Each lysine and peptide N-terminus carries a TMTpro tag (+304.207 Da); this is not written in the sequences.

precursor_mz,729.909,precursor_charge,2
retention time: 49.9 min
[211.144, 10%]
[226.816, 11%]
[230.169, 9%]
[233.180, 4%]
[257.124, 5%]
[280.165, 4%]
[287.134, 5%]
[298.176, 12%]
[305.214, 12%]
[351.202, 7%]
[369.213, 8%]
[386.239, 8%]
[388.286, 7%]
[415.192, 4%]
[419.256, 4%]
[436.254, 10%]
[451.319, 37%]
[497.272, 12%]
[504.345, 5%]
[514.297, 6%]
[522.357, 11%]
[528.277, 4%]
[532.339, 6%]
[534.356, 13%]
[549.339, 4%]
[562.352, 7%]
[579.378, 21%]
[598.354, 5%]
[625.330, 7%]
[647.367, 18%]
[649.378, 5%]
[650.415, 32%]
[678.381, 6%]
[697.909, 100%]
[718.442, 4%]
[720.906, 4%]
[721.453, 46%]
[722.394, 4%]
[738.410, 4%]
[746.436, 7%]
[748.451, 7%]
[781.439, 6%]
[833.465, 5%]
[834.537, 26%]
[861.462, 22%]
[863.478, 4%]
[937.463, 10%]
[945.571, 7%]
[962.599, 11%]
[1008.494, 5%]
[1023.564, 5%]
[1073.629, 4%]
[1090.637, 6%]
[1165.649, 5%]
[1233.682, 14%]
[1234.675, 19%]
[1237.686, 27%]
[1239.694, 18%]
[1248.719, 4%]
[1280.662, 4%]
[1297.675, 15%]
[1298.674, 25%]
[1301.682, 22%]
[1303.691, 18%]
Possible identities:
- MIESGDAK 0.90
Modifications: only the fixed ones
Matched intensity: 15%
From protein: Nicotinate-nucleotide adenylyltransferase (Bd2547, Q6MK64)
Location: 439-446
Species: Bdellovibrio bacteriovorus
Observed mass: 1457.803 Da
Annotated peaks:
| m/z | ion |
|---|---|
| 305.214 | cleaved tag |
| 436.254 | b(1) |
| 451.319 | y(1) |
| 504.345 | y(2)-H2O |
| 522.357 | y(2) |
| 549.339 | b(2) |
| 678.381 | b(3) |
| 720.906 | prec-H2O 2+ |
| 781.439 | y(5) |
| 937.463 | b(6) |
| 1008.494 | b(7) |
| 1023.564 | y(7) |

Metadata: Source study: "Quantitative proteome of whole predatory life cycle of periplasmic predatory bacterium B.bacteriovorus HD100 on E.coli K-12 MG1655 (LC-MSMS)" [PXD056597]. Sample origin: Bdellovibrio bacteriovorus HD100. The sample: strain: HD100 and K-12 MG1655; material: cell pellet; genotype: wild type; medium: Ca/HEPES buffer. Cleaved with trypsin. The data come from Orbitrap Fusion Lumos.